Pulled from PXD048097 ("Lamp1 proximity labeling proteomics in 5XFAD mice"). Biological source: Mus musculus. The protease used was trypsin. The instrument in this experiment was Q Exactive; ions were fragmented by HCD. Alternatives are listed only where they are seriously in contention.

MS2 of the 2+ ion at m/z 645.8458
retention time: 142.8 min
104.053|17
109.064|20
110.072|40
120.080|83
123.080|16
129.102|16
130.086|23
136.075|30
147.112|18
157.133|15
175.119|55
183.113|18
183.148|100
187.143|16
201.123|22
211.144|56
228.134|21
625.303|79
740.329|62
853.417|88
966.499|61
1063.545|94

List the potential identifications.
INPLLDWTYR
Probability correct: 0.99

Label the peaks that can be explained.
183.148 int. PL-CO | 1063.545 y8+ | 853.417 y6+ | 625.303 y4+ | 740.329 y5+ | 966.499 y7+ | 211.144 int. PL | 175.119 y1+ | 136.075 immonium Y | 228.134 b2+

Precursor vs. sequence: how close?
The computed m/z is 645.8457; the error is therefore +0.2 ppm.